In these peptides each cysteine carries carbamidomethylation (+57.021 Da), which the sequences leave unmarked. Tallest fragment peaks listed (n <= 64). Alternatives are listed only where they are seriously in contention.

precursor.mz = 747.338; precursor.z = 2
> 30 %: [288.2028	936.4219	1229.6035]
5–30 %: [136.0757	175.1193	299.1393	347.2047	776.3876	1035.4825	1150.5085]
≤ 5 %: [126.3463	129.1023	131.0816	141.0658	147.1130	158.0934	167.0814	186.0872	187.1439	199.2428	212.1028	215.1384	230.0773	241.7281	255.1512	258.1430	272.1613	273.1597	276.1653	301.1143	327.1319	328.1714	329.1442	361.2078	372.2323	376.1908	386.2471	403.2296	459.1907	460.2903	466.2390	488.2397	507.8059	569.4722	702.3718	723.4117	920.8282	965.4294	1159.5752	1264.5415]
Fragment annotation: [(175.12, "y1 +R"), (276.17, "y2 +T"), (347.20, "y3 +A"), (460.29, "y4 +I"), (776.39, "y7 +SND"), (936.42, "y8 +C"), (1035.48, "y9 +V"), (1150.51, "y10 +D"), (1264.54, "y11 +N"), (459.19, "b5"), (158.09, "y1-NH3"), (141.07, "b2-H2O"), (212.10, "b3-H2O"), (327.13, "b4-NH3"), (131.08, "a2"), (301.11, "internal AND"), (329.14, "internal NDV")]
Candidate sequences:
1. ASANDVCSNDIATR, very high
Modifications: only the fixed ones | Intensity explained: 37% | Bond coverage: 9 of 13 | Source protein: Coiled-coil domain-containing protein lobo (lobo, Q4V516) | Location: 610-623 | Stretches of unproven order: A1-A3, S8-D10

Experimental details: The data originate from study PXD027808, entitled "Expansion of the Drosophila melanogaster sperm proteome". Organism(s): Drosophila melanogaster. Conditions of this sample: strain: w1118; material: sperm from seminal vesicles; time: 7 days old; medium: cornmeal medium. The digesting enzyme was trypsin. The data come from Q Exactive.